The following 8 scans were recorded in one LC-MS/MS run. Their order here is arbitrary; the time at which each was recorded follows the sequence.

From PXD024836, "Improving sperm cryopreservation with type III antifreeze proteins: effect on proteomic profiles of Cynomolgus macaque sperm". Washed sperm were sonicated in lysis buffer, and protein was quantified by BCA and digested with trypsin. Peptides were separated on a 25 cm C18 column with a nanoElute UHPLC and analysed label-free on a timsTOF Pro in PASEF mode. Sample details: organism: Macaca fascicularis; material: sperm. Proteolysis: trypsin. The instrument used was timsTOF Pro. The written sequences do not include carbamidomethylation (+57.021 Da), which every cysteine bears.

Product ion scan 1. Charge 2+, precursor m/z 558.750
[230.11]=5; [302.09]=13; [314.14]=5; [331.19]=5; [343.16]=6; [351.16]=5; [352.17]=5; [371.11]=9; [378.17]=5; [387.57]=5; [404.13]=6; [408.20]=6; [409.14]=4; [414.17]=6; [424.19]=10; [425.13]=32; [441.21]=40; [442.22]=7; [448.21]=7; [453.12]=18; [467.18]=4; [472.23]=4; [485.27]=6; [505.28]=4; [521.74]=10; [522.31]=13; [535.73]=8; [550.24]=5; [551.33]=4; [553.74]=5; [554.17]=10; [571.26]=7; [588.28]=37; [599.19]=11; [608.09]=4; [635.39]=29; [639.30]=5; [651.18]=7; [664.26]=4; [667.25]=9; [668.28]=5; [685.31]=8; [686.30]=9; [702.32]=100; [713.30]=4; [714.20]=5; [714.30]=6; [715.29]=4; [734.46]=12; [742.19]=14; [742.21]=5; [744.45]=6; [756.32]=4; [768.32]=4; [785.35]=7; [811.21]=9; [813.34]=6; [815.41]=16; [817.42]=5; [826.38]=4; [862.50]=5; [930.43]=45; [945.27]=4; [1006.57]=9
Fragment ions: y3+ +HER (441.21); y4+ +F (588.28); y5+ +N (702.32); y6+ +L (815.41); y6++ (408.20); y7+ +D (930.43); b3+ +GED (302.09); b7+ (813.34); y3-NH3+ (424.19); y4-NH3+ (571.26); a7+ (785.35); p-NH3++ (550.24); internal DLN (343.16); internal FHE (414.17)
Rank 1: GEDLNFHER [high]
Eluted at 14.9 min

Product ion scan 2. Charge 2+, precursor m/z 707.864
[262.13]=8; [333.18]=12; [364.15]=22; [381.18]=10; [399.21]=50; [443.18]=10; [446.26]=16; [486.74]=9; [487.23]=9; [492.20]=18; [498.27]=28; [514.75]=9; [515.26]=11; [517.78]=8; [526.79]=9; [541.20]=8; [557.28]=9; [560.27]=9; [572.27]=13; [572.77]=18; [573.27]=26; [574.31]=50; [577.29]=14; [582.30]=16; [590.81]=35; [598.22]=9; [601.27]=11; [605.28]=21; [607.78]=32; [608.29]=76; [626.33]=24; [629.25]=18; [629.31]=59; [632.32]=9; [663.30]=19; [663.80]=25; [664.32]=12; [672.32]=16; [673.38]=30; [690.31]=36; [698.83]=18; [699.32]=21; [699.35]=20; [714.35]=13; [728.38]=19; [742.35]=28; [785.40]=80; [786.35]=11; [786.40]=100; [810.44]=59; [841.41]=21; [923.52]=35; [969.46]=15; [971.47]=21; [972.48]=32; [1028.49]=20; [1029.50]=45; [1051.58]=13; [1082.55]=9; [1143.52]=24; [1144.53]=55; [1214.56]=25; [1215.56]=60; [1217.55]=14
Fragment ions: y2+ +DK (262.13); y3+ +A (333.18); y4+ +L (446.26); y5+ +Q (574.31); y6+ +V (673.38); y7+ +H (810.44); y8+ +L (923.52); y9+ +Q (1051.58); y10++ +E (590.81); y11++ +A (626.33); b3+ +YAE (364.15); b4+ +Q (492.20); b5+ +L (605.28); b6+ +H (742.35); b7+ +V (841.41); b8+ +Q (969.46); b9+ +L (1082.55); b10++ +A (577.29); y5-NH3+ (557.28); y9-NH3++ (517.78); y10-NH3++ (582.30); a6+ (714.35); p-NH3++ (699.35)
Rank 1: YAEQLHVQLADK [high]
Eluted at 28.5 min

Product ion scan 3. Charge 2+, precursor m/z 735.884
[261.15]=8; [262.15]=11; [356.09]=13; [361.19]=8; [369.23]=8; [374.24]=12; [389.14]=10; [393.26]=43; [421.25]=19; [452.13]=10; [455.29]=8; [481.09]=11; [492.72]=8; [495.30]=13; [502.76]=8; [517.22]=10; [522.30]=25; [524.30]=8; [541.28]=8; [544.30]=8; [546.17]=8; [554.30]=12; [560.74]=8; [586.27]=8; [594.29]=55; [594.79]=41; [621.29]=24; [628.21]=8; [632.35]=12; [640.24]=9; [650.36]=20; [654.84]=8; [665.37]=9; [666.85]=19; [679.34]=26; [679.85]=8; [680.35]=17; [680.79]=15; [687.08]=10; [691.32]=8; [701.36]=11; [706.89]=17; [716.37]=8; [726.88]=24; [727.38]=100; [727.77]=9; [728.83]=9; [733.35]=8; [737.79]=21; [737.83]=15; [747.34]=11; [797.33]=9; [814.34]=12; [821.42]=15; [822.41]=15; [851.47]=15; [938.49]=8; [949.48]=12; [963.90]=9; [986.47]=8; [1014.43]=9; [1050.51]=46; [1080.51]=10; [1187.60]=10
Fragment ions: y2+ +NK (261.15); y3+ +L (374.24); y5+ +SC (621.29); y7+ +TV (821.42); y8+ +Q (949.48); y9+ +T (1050.51); y10+ +H (1187.60); y10++ (594.29); y12++ +GL (679.34); b4+ (421.25); b5+ +T (522.30); b6+ +Q (650.36); b6-H2O+ (632.35); b10-NH3+ (1080.51); a4+ (393.26); p-H2O++ (726.88); p-NH3++ (727.38)
Rank 1: LGLHTQTVSCLNK [high]
Eluted at 27.0 min

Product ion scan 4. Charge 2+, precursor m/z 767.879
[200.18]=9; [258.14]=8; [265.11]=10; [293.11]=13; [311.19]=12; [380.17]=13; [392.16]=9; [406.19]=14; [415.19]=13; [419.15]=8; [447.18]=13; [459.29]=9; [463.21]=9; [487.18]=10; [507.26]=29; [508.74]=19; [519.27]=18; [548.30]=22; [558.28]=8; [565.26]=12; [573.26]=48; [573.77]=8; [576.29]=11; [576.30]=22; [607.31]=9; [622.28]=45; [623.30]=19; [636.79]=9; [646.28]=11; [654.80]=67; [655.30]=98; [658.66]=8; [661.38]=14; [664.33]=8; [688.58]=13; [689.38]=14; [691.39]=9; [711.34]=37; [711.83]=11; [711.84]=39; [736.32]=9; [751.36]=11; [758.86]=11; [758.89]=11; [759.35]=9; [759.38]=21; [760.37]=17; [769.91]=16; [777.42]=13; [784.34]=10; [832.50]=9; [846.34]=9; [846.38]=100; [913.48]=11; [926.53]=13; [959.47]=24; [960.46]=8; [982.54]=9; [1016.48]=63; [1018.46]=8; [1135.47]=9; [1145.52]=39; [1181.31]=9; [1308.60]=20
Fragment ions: y4+ (507.26); y5+ +D (622.28); y6+ +H (759.35); y6++ (380.17); y7+ +S (846.38); y8+ +I (959.47); y9+ +G (1016.48); y9++ (508.74); y10+ +E (1145.52); y10++ (573.26); y11+ +Y (1308.60); y11++ (654.80); y12++ +L (711.34); b4+ (519.27); b5+ +G (576.30); b6+ +I (689.38); b8+ +SH (913.48); y7-NH3++ (415.19); y11-NH3++ (646.28); b5-H2O+ (558.28); a5+ (548.30); a6+ (661.38); p-H2O++ (758.89); p-NH3++ (759.38); internal GIS (258.14); internal YE (293.11); internal LYE (406.19); y11++ iso1 (655.30); y12++ iso1 (711.84)
Rank 1: LLYEGISHDFQGR [high]
Eluted at 32.9 min

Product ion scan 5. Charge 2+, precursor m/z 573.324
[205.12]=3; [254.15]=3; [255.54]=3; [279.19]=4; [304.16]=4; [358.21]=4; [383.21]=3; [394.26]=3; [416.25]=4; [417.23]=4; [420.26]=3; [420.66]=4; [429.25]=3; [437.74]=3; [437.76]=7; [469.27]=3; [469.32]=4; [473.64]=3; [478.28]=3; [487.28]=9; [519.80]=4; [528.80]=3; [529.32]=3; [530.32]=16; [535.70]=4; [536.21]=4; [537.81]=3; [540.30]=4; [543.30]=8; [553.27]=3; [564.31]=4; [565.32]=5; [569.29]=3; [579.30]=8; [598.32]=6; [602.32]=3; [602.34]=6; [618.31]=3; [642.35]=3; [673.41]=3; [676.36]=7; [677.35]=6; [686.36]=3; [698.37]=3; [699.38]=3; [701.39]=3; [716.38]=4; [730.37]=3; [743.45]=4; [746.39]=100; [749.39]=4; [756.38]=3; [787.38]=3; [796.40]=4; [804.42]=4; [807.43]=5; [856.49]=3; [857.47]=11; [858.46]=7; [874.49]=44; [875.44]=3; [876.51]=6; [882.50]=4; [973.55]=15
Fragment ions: y2+ +ER (304.16); y3+ +I (417.23); y4+ +L (530.32); y6+ +SE (746.39); y7+ +K (874.49); y7++ (437.74); y8+ +V (973.55); y9++ +T (537.81); b5+ (487.28); y5-NH3+ (642.35); y7-H2O+ (856.49); y7-NH3+ (857.47); y8-H2O++ (478.28); y9-H2O++ (528.80); b3-H2O+ (254.15); b5-H2O+ (469.27); b6-H2O+ (598.32); p-H2O++ (564.31); internal TVKS (416.25)
Rank 1: ATVKSELIER [high]
Eluted at 23.2 min

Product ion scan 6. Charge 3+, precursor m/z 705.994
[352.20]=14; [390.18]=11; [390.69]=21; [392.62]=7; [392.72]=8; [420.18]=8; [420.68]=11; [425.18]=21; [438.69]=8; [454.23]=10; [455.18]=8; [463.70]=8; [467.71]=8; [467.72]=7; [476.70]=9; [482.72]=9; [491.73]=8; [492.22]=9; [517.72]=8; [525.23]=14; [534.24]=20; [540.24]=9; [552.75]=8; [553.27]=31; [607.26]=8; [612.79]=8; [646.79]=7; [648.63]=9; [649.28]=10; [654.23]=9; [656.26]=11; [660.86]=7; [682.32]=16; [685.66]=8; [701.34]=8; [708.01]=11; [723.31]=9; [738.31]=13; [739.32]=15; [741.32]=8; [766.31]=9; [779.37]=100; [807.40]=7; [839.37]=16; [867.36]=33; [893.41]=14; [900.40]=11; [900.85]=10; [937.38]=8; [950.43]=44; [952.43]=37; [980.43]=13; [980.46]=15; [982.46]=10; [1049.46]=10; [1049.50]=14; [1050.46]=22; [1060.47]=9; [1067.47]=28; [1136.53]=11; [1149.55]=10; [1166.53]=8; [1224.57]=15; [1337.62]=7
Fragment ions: y5+ (553.27); y6+ +E (682.32); y7+ +P (779.37); y7++ (390.18); y8+ +N (893.41); y9+ +G (950.43); y10+ +V (1049.50); y11+ +S (1136.53); b3+ +TIH (352.20); b6+ +CPE (738.31); b7+ +E (867.36); b8+ +L (980.43); b9+ +S (1067.47); b9++ (534.24); b10+ +V (1166.53); b12+ +GN (1337.62); y8-NH3++ (438.69); b7-H2O++ (425.18); b9-H2O+ (1049.46); b9-H2O++ (525.23); a7+ (839.37)
Rank 1: TIHCPEELSVGNPEGAFMK [high]
Eluted at 40.7 min

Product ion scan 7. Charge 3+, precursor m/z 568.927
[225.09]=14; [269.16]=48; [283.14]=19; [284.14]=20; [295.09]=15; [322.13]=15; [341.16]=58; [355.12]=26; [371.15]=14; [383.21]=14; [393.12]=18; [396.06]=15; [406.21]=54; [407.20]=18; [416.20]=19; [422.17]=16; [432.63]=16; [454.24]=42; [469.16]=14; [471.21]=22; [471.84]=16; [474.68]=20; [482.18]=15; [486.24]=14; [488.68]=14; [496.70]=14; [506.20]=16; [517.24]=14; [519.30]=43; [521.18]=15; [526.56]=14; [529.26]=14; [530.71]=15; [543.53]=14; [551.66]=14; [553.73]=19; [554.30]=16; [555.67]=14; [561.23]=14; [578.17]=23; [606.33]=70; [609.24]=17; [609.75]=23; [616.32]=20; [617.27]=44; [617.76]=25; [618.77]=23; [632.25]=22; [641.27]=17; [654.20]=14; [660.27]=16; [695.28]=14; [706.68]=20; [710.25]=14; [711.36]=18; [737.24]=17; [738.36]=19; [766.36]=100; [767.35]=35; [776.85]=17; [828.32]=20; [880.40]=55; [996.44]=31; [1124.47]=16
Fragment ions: y2+ +HL (269.16); y3+ +H (406.21); y4+ +L (519.30); y5+ +S (606.33); y6+ +C (766.36); y7+ +N (880.40); b3+ +GPW (341.16); b4+ +L (454.24); y9-NH3++ (553.73); y10-H2O++ (617.27); y10-NH3++ (617.76); y12-NH3++ (767.35); internal PW (284.14)
Rank 1: GPWLQQDNCSLHHL [high]
Eluted at 29.1 min

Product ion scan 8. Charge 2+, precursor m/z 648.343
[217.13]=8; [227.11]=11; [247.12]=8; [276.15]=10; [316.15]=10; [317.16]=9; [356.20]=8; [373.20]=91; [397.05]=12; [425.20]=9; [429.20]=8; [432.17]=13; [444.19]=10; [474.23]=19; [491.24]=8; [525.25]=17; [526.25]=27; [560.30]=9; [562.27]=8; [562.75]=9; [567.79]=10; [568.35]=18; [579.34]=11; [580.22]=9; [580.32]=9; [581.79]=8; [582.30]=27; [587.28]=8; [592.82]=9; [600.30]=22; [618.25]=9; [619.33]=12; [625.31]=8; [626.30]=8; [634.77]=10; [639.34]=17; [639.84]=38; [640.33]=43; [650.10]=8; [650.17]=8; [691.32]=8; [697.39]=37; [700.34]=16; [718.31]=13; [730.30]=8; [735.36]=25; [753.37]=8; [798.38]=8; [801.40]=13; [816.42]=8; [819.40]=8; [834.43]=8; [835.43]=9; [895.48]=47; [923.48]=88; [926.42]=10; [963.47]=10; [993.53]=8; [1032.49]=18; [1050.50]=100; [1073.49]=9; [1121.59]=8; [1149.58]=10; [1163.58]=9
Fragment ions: y2+ +EK (276.15); y3+ +P (373.20); y6+ +TPE (700.34); y7+ +T (801.40); b6+ (697.39); b8+ +PE (923.48); b10+ +PE (1149.58); a8+ (895.48); p-H2O++ (639.34); p-NH3++ (639.84); internal TPEP (425.20)
Rank 1: QRPITTPEPEK [high]
Eluted at 6.1 min